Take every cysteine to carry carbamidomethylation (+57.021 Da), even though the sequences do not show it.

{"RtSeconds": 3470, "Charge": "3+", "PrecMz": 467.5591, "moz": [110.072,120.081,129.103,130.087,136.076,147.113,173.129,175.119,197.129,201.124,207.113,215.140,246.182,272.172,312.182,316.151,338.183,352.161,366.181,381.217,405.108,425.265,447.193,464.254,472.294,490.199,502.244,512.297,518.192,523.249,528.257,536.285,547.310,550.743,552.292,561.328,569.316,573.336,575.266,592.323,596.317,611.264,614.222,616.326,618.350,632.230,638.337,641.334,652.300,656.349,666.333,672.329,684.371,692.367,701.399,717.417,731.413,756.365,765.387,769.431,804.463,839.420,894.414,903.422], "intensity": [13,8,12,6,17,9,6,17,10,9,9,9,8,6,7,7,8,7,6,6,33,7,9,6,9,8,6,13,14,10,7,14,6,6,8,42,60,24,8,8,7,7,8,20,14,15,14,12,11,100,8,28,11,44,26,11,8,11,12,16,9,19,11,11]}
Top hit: CEDINISGSLHR
Certainty: 99%
Mods: only the fixed ones
Calculated mass: 1399.6514 Da
Error: +2.9 ppm
Bond coverage: 9 of 11
Precursor neutral mass: 1399.655 Da
Order not fixed by the main ion series: C1-D3
Fragment ions:
mz,ion
110.072,imm H
175.119,y_1
312.182,y_2
338.183,int SLH
405.108,b_3
425.265,y_3
490.199,a_4
512.297,y_4
518.192,b_4
552.292,y_5-NH3
569.316,y_5
614.222,b_5-H2O
632.230,b_5
638.337,y_6-H2O
656.349,y_6
769.431,y_7
Likely also present: LDHKFDLM[Oxidation]YAK, charge 3, m/z 466.24; its peaks: y_1 147.113, b_3 366.181, y_3 381.217, y_5 641.334, b_6 756.365

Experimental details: The study covers Homo sapiens and Toxoplasma gondii RH. Infected human fibroblasts were lysed in cell lysis buffer. Proteins were stacked on a NuPAGE gel and digested in-gel with trypsin. NanoLC-MS/MS used a 200 cm µPAC column, a 360-min gradient and a Q Exactive HF. The digestion used trypsin. The peptides were measured on Q Exactive HF.